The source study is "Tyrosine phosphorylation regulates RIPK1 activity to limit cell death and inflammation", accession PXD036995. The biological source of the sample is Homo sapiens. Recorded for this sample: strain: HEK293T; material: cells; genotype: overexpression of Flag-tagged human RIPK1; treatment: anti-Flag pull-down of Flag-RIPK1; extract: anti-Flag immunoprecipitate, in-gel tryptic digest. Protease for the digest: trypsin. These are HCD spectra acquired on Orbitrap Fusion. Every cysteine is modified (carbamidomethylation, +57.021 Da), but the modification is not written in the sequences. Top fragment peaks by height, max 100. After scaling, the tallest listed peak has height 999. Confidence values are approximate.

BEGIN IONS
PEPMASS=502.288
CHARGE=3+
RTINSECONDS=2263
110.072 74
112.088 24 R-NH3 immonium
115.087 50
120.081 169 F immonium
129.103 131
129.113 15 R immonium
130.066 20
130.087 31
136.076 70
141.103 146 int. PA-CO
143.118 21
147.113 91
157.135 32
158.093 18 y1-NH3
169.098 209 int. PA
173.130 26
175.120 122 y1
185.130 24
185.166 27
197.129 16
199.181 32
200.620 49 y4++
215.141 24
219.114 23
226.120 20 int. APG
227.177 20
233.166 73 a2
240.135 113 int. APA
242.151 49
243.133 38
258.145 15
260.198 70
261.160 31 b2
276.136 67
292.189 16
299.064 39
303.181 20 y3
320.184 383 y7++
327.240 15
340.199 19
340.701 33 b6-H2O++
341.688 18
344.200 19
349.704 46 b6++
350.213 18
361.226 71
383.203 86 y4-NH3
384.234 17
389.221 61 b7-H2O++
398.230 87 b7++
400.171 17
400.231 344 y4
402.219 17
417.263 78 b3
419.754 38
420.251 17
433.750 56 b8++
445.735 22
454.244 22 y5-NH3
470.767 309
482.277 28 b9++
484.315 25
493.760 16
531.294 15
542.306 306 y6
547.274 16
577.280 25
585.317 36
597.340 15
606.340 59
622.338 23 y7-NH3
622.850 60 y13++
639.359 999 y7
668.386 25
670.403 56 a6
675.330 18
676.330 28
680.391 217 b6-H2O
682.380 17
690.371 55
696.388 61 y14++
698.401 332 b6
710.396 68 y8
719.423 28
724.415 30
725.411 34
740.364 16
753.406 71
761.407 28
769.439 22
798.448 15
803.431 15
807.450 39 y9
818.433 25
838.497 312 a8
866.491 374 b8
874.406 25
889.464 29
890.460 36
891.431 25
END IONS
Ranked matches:
- LFRPPSPAPAAPGAR - very high, 99%
PTMs: none
Share of listed intensity explained: 68%
Backbone bonds with an ion: 10 of 14
Taxon: Homo sapiens